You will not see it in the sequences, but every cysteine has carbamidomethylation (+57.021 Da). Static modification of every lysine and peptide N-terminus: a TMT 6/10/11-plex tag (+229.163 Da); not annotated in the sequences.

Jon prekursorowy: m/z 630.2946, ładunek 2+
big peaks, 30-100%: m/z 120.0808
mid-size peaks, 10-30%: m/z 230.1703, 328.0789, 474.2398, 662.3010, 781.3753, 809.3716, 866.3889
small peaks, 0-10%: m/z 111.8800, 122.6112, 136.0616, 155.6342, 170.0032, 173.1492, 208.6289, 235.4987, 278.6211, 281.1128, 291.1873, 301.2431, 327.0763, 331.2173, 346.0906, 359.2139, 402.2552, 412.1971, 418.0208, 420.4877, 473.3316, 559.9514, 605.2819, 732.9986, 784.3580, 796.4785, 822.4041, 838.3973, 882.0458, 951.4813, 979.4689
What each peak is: Imm-F 120.0808 | b4 662.3010 | b6 866.3889 | b2 474.2398 | b5 809.3716 | a5 781.3753 | whole tag 230.1703 | a7 951.4813 | b3 605.2819 | b1 359.2139 | a6 838.3973 | y2 281.1128 | b7 979.4689 | a1 331.2173
Proposed peptide: EDMGFGLFD, 99%
Mods: only the fixed ones | Molecular formula: C54[13C]4H83N10[15N]O18S | Theoretical neutral mass: 1258.5743 Da | Precursor mass error: +0.3 ppm | Bonds covered: 7 of 8 | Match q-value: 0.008 | Measured neutral mass: 1258.575 Da | Peptide ends: one end was not made by the enzyme

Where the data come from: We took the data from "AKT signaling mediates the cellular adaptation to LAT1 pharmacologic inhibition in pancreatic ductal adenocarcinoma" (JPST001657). Species of origin: Homo sapiens. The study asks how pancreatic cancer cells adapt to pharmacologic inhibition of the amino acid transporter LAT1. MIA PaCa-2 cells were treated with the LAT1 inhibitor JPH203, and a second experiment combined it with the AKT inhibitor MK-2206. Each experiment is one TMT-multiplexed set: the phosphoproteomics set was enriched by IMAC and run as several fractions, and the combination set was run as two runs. The peptides result from digestion with trypsin. Instrument used: Q Exactive.